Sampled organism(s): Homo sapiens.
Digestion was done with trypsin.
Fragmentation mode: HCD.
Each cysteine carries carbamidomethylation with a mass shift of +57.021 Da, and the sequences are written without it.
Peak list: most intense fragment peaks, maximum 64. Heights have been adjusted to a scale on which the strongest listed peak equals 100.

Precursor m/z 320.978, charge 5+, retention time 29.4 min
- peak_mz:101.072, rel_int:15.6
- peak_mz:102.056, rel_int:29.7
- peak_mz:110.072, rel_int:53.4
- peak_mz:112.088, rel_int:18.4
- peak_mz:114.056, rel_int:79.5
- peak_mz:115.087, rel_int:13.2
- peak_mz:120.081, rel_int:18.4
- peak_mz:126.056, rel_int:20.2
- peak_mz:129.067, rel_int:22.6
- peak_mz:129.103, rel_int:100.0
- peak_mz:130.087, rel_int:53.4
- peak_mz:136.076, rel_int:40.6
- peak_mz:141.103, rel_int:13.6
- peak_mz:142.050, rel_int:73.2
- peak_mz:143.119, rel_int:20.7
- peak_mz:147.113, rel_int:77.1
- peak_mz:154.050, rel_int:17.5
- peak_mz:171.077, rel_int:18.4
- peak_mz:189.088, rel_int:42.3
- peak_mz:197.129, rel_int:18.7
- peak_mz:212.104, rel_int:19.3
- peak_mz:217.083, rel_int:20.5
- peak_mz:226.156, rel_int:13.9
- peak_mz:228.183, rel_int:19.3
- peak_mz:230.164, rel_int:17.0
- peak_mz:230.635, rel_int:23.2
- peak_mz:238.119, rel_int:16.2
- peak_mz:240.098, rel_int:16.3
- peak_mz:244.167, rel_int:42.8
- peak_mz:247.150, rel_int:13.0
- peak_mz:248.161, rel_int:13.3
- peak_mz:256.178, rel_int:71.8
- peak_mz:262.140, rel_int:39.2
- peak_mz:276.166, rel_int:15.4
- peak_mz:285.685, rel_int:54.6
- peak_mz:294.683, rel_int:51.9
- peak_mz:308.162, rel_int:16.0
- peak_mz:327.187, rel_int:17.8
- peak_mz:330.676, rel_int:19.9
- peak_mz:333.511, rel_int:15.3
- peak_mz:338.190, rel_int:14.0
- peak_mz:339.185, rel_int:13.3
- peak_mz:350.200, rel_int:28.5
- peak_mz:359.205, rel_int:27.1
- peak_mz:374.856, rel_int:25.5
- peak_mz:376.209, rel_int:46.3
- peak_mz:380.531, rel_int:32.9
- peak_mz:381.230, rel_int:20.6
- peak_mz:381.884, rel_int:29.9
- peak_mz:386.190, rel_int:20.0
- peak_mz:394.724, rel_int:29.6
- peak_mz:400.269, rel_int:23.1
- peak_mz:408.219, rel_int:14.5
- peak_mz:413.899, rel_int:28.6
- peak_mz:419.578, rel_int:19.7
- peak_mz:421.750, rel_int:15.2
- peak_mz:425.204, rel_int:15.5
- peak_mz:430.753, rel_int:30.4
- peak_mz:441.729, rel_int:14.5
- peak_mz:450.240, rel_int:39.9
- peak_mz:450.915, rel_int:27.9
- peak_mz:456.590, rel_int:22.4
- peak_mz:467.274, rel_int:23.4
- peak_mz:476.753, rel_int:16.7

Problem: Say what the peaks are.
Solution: {"101.072": "Q immonium", "102.056": "E immonium", "112.088": "R-NH3 immonium", "129.103": "y1-H2O", "130.087": "y1-NH3", "147.113": "y1", "189.088": "a2", "217.083": "b2", "230.164": "y3²⁺", "294.683": "y4²⁺", "350.200": "y5-H2O²⁺", "359.205": "y5²⁺", "381.884": "y9³⁺", "394.724": "y6²⁺", "419.578": "y10³⁺", "450.240": "y7-NH3²⁺"}

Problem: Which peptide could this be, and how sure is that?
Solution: SEQIRAQAEERRK (99%)

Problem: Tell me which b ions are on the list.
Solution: b2.

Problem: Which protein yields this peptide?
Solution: ATPase family AAA domain-containing protein 3A (ATAD3A, Q9NVI7), residues 105 to 117 (not unique: other genes encoding it, 1).

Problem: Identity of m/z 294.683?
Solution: m/z 294.683 is y4²⁺: the last 4 residues (ERRK), charge 2+.

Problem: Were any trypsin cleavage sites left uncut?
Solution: Missed after R5, R11 and R12; count 3.